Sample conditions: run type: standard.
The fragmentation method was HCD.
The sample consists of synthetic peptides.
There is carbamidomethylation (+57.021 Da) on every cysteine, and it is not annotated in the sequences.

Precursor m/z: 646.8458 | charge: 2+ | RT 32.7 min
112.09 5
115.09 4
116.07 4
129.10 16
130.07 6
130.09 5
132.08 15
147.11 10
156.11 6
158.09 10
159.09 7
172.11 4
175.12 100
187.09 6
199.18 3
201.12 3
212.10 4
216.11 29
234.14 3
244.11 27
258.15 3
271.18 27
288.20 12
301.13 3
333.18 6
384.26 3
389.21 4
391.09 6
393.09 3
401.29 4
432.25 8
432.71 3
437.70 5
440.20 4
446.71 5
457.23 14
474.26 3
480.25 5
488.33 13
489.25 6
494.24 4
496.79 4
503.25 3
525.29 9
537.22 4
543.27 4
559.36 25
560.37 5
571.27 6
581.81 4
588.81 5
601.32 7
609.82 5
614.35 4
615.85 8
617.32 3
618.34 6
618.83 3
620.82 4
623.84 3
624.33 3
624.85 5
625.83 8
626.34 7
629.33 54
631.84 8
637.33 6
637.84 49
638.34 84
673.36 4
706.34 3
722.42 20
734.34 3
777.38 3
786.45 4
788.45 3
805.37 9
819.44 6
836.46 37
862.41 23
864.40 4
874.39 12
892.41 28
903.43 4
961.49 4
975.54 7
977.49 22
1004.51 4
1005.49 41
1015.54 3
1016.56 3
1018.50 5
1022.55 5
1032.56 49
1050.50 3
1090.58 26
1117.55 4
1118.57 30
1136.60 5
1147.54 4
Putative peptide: GWGRNYASIIR (prob. 0.99)
Modifications: none; Chemical formula: C58H89N19O15; Precursor error: -1.2 ppm; Cleavages seen: 9 of 10; Order taken from the database: G1-W2
Matched peaks: {"175.12": "y1 +R", "288.20": "y2 +I", "401.29": "y3 +I", "559.36": "y5 +AS", "722.42": "y6 +Y", "836.46": "y7 +N", "496.79": "y8^2 +R", "525.29": "y9^2 +G", "244.11": "b2 +GW", "301.13": "b3 +G", "457.23": "b4 +R", "571.27": "b5 +N", "734.34": "b6 +Y", "805.37": "b7 +A", "892.41": "b8 +S", "446.71": "b8^2", "1005.49": "b9 +I", "503.25": "b9^2", "1118.57": "b10 +I", "158.09": "y1-NH3", "271.18": "y2-NH3", "384.26": "y3-NH3", "819.44": "y7-NH3", "975.54": "y8-NH3", "1032.56": "y9-NH3", "609.82": "y10-NH3^2", "440.20": "b4-NH3", "874.39": "b8-H2O", "437.70": "b8-H2O^2", "494.24": "b9-H2O^2", "216.11": "a2", "706.34": "a6", "777.38": "a7", "977.49": "a9", "1090.58": "a10", "637.84": "parent-H2O^2", "638.34": "parent-NH3^2", "201.12": "internal-SI", "112.09": "immonium R-NH3", "159.09": "immonium W"}